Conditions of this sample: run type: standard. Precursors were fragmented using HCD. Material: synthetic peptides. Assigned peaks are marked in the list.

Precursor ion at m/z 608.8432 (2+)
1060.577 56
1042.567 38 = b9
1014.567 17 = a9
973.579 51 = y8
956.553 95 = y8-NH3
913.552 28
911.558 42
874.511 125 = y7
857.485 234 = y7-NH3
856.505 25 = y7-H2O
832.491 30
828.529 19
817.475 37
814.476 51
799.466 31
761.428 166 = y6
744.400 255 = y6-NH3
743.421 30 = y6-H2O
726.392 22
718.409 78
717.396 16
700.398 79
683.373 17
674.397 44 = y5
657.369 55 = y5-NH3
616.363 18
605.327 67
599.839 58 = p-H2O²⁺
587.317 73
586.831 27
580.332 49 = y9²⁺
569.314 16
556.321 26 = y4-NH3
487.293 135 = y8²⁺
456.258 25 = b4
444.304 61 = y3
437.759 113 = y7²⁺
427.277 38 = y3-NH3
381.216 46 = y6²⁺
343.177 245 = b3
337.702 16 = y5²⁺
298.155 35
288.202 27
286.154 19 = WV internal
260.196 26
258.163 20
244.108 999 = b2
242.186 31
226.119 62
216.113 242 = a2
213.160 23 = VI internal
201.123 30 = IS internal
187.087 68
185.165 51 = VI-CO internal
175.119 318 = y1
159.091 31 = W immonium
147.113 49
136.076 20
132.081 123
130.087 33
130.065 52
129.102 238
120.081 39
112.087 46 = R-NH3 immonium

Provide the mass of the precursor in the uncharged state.
(m/z − 1.00728) × 2 = 1215.672 Da.

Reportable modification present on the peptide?
No modification to report.

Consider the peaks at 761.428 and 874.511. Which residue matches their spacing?
A difference of 113.083 is observed; it matches leucine or isoleucine (L/I), residue mass 113.084.

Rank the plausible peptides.
* GWVISTELRR (almost certain, 99%)

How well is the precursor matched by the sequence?
Calculated m/z: 608.8435; error: -0.5 ppm.